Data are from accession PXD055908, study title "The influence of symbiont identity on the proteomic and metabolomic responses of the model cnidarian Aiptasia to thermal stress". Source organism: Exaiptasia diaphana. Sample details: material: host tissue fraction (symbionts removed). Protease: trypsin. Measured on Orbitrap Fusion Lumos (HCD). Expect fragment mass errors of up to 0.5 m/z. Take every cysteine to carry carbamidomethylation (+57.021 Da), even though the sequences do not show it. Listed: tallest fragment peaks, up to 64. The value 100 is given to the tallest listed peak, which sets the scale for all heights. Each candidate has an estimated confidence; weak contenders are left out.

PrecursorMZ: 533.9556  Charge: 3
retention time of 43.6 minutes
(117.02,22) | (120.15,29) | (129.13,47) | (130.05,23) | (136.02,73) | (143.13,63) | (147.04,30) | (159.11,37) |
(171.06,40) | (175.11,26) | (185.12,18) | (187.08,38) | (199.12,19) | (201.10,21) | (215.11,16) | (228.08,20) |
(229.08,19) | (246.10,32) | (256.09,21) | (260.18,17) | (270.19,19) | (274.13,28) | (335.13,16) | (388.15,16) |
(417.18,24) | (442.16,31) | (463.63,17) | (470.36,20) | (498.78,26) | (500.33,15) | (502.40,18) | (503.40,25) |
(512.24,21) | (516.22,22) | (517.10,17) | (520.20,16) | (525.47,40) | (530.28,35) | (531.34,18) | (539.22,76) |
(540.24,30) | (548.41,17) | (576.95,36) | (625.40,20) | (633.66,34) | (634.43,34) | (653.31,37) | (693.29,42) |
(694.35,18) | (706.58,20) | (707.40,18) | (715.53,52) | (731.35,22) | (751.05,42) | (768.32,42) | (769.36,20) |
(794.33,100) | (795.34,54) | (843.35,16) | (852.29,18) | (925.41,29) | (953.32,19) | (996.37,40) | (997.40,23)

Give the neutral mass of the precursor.
By the relation M = (m/z − 1.00728) × 3, M is 1598.845 Da.

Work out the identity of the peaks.
immonium Y = 136.02; a_2 = 143.13; y_13(2+) = 715.53; y_1-H2O = 129.13; y_14(2+) = 751.05; b_2 = 171.06; y_9 = 996.37; y_11(2+) = 576.95; y_12(2+) = 633.66; y_1 = 147.04; y_8 = 925.41; y_9(2+) = 498.78; y_9 isotope = 997.40; y_6 = 731.35; y_8(2+) = 463.63; y_10(2+) = 548.41; y_2 = 260.18; y_3 = 388.15

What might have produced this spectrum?
VAYNGVAGHTELQIK
How sure: near certain
Competing matches: none

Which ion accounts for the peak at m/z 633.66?
m/z 633.66: y_12(2+), the last 12 residues (NGVAGHTELQIK), charge 2+.

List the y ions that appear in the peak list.
y1, y2, y3, y6, y8, y9, y10, y11, y12, y13 and y14.

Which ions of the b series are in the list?
b2.

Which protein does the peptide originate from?
Uncharacterized protein (A0A913X9I3), residues 57 to 71; number of other genes with the same peptide: 1.